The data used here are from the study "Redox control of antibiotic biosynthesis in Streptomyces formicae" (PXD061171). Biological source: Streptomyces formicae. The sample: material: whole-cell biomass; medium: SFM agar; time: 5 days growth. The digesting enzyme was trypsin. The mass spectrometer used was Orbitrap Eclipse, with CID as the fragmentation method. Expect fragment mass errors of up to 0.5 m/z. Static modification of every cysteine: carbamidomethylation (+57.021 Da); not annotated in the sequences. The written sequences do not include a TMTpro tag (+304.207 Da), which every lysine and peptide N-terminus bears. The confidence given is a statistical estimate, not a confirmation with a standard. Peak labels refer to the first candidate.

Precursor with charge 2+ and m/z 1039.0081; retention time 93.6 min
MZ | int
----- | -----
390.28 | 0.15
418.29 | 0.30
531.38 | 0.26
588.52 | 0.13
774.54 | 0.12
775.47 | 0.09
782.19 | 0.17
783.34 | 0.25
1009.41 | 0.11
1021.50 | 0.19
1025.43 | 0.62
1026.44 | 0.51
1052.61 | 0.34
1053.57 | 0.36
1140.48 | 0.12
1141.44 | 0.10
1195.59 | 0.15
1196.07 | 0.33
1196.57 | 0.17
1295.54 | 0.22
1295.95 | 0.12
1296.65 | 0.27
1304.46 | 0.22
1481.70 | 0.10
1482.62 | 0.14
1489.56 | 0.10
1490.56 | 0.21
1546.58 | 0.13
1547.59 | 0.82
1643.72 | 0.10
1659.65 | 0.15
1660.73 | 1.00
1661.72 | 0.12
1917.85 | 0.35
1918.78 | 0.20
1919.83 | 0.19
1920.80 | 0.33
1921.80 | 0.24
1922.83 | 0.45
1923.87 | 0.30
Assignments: 782.19 [y6], 1025.43 [y8 +NE], 1140.48 [y9 +D], 1489.56 [y11 +WY], 1546.58 [y12 +G], 1659.65 [y13 +L], 418.29 [b1 +I], 531.38 [b2 +L], 588.52 [b3 +G], 774.54 [b4 +W], 1052.61 [b6 +YD], 1295.54 [b8 +NE], 1481.70 [b9 +W], 390.28 [a1], 1026.44 [y8 iso1], 1141.44 [y9 iso1]
Top hit: ILGWYDNEWGYSNR
Confidence: 0.99
Modifications: only the fixed ones
Molecular formula: C90[13C]7H134N22[15N]2O27
Calculated mass: 2076.0026 Da
Protein match: NAD-dependent glyceraldehyde-3-phosphate dehydrogenase (KY5_1871c, A0A291Q5A1)
Species: Streptomyces formicae
Neutral mass: 2076.002 Da